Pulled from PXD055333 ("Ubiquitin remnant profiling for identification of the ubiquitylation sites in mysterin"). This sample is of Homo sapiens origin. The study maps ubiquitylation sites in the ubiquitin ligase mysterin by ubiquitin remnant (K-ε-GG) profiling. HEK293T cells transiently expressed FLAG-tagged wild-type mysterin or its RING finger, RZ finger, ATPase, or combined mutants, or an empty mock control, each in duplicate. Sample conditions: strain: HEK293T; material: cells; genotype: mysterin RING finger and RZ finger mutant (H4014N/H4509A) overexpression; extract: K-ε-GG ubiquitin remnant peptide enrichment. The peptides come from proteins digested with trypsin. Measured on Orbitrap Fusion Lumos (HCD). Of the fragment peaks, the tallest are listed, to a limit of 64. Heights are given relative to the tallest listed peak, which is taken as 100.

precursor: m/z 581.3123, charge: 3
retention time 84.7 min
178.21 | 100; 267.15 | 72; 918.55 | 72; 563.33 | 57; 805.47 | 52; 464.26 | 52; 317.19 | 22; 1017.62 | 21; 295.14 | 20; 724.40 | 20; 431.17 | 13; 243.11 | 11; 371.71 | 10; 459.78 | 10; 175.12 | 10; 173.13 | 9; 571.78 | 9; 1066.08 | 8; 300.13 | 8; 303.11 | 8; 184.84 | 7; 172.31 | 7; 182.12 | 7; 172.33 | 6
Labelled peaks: y1 +R = 175.12; y3 +AA = 317.19; y4 +F = 464.26; y5 +V = 563.33; y6 +K[+114.0429] = 805.47; y7 +L = 918.55; y7++ = 459.78; y8 +V = 1017.62; y12++ = 724.40; b2 +FF = 295.14; a2 = 267.15; internal NQ = 243.11; internal GNQ = 300.13; internal MGN = 303.11; internal MGNQ = 431.17
Assignment: FFMGNQVLK[+114.0429]VFAAR (0.99)
Modifications: a diglycine remnant of ubiquitin on K9
Elemental formula: C81H124N22O19S
Intensity explained: 73%
Bond coverage: 8 of 13
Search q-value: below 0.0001
From protein: X-ray repair cross-complementing protein 5 (XRCC5, P13010)
Observed mass: 1740.915 Da
Residues whose order the peaks leave open: M3-Q6